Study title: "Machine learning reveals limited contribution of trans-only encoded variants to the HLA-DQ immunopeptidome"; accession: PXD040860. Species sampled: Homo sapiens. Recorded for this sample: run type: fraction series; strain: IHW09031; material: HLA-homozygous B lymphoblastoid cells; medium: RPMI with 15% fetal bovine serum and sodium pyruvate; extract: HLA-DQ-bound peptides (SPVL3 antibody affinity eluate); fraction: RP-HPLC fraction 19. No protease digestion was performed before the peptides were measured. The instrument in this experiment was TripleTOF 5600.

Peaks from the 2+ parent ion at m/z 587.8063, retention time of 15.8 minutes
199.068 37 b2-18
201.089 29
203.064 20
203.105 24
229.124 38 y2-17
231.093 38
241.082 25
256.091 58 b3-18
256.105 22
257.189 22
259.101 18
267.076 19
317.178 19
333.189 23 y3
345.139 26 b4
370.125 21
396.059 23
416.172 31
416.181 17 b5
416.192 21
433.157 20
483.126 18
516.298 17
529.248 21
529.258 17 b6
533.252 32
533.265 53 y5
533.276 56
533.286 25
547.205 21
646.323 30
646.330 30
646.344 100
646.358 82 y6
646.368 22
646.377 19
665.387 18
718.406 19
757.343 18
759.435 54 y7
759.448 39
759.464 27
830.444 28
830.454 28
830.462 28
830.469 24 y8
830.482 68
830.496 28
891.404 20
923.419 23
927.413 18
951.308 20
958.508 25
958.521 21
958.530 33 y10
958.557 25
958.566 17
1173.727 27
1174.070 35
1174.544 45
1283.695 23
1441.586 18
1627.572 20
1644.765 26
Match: DTGAALLAESRA 99%
Calculated monoisotopic mass: 1173.5990 Da
Share of listed intensity explained: 25%
Bond coverage: 6 of 11
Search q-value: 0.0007
Protein's organism: Homo sapiens
Observed mass: 1173.598 Da